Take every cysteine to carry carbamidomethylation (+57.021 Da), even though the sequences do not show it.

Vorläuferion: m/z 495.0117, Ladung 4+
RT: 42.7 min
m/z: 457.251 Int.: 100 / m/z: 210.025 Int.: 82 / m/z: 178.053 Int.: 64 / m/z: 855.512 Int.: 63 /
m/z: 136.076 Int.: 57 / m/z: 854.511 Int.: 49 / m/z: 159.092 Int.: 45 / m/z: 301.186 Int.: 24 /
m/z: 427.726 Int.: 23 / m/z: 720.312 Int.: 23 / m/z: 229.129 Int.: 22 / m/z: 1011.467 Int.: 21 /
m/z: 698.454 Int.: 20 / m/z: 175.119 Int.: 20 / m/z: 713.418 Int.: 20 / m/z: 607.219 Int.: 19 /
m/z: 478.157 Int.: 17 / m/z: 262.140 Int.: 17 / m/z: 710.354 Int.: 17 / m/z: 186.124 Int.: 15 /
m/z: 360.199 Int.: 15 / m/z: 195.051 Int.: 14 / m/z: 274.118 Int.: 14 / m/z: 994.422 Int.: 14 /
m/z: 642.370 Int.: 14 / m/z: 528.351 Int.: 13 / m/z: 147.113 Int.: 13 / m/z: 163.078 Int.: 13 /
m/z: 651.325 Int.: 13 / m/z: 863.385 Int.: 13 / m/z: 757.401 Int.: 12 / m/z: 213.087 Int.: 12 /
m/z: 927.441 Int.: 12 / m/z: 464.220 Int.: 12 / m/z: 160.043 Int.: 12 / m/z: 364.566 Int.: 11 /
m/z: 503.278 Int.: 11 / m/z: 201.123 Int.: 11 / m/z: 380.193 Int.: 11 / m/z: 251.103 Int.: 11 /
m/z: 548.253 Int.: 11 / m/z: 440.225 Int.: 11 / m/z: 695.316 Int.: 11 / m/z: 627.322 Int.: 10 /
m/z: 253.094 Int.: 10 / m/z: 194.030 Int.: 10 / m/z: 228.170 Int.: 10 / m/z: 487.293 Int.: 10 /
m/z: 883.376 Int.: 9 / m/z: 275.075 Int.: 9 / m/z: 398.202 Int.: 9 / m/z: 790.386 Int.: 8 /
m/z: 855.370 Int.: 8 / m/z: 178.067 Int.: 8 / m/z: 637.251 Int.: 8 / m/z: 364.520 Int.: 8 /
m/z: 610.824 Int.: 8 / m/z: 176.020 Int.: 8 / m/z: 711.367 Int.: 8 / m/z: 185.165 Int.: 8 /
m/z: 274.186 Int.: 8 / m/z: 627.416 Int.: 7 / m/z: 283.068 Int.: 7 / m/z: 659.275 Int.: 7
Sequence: MGSGKGSPEYWVAVVKPGK
How sure: fairly confident
Formula: C90H141N23O25S
Calculated monoisotopic mass: 1976.0190 Da
Cleavages seen: 6 of 18
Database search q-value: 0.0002
Source protein: Large ribosomal subunit protein uL16c (rpl16, P56793)
Protein positions: 83-101
Species: Arabidopsis thaliana
Observed mass: 1976.018 Da
Order not fixed by the main ion series: M1-Y10, W11-V12, V15-K16, P17-G18
Ion assignments:
m/z: 457.251 Int.: 100 ? / m/z: 210.025 Int.: 82 ? / m/z: 178.053 Int.: 64 ? / m/z: 855.512 Int.: 63 ? /
m/z: 136.076 Int.: 57 immonium Y / m/z: 854.511 Int.: 49 ? / m/z: 159.092 Int.: 45 immonium W / m/z: 301.186 Int.: 24 y3 /
m/z: 427.726 Int.: 23 ? / m/z: 720.312 Int.: 23 ? / m/z: 229.129 Int.: 22 ? / m/z: 1011.467 Int.: 21 ? /
m/z: 698.454 Int.: 20 y7 / m/z: 175.119 Int.: 20 ? / m/z: 713.418 Int.: 20 ? / m/z: 607.219 Int.: 19 ? /
m/z: 478.157 Int.: 17 ? / m/z: 262.140 Int.: 17 ? / m/z: 710.354 Int.: 17 ? / m/z: 186.124 Int.: 15 y2-H2O /
m/z: 360.199 Int.: 15 ? / m/z: 195.051 Int.: 14 ? / m/z: 274.118 Int.: 14 ? / m/z: 994.422 Int.: 14 b10 /
m/z: 642.370 Int.: 14 ? / m/z: 528.351 Int.: 13 y5 / m/z: 147.113 Int.: 13 y1 / m/z: 163.078 Int.: 13 ? /
m/z: 651.325 Int.: 13 ? / m/z: 863.385 Int.: 13 ? / m/z: 757.401 Int.: 12 ? / m/z: 213.087 Int.: 12 ? /
m/z: 927.441 Int.: 12 ? / m/z: 464.220 Int.: 12 ? / m/z: 160.043 Int.: 12 ? / m/z: 364.566 Int.: 11 ? /
m/z: 503.278 Int.: 11 ? / m/z: 201.123 Int.: 11 ? / m/z: 380.193 Int.: 11 ? / m/z: 251.103 Int.: 11 ? /
m/z: 548.253 Int.: 11 ? / m/z: 440.225 Int.: 11 ? / m/z: 695.316 Int.: 11 ? / m/z: 627.322 Int.: 10 ? /
m/z: 253.094 Int.: 10 ? / m/z: 194.030 Int.: 10 ? / m/z: 228.170 Int.: 10 ? / m/z: 487.293 Int.: 10 ? /
m/z: 883.376 Int.: 9 ? / m/z: 275.075 Int.: 9 ? / m/z: 398.202 Int.: 9 ? / m/z: 790.386 Int.: 8 ? /
m/z: 855.370 Int.: 8 ? / m/z: 178.067 Int.: 8 ? / m/z: 637.251 Int.: 8 ? / m/z: 364.520 Int.: 8 ? /
m/z: 610.824 Int.: 8 ? / m/z: 176.020 Int.: 8 ? / m/z: 711.367 Int.: 8 ? / m/z: 185.165 Int.: 8 ? /
m/z: 274.186 Int.: 8 ? / m/z: 627.416 Int.: 7 y6 / m/z: 283.068 Int.: 7 ? / m/z: 659.275 Int.: 7 ?
Another precursor seems to contribute: DWFRDYKIPDGKPANR (4+, m/z 495.25): y1 175.119, y3 360.199, y4 457.251, y6 642.370, b5 720.312, b7 1011.467

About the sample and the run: Sample species: Arabidopsis thaliana. The sample: strain: Col-0; material: seedlings; time: 2 weeks old. Digest: trypsin. Precursors were fragmented using HCD; instrument: Q Exactive.